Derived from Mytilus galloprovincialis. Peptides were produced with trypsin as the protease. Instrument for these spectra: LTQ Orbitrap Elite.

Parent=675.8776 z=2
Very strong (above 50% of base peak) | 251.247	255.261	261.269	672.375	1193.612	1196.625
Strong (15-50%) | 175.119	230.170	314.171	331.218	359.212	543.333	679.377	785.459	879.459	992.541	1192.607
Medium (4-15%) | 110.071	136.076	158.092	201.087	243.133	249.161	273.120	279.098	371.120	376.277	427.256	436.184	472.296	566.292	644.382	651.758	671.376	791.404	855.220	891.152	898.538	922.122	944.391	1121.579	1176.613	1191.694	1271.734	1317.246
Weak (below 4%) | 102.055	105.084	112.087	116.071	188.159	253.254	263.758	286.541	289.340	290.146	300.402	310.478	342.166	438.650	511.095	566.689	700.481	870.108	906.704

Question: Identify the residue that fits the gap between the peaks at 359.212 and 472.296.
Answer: Observed difference: 113.084. Matching residue: leucine or isoleucine (L/I). Residue mass: 113.084.

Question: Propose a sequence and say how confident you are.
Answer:
1) [TMT6plex]-EIAEILYDR - 99%

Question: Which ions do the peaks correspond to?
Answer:
- 102.055: immonium E
- 112.087: immonium R-NH3
- 136.076: immonium Y
- 158.092: y1-NH3
- 175.119: y1
- 201.087: int(AE)
- 230.170: cleaved tag
- 243.133: int(EI)
- 273.120: y2-NH3
- 279.098: int(YD)
- 290.146: y2
- 314.171: int(IAE)
- 331.218: a1
- 359.212: b1
- 427.256: int(IAEI)
- 436.184: y3-NH3
- 472.296: b2
- 543.333: b3
- 566.292: y4
- 644.382: a4
- 672.375: b4
- 679.377: y5
- 785.459: b5
- 879.459: y7
- 898.538: b6
- 992.541: y8

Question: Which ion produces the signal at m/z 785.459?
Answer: The m/z 785.459 peak is b5, meaning the first 5 residues (EIAEI), charge 1+.

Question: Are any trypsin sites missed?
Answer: Count: 0.

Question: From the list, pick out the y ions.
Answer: y1, y2, y4, y5, y7 and y8.

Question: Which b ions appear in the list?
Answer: b1, b2, b3, b4, b5 and b6.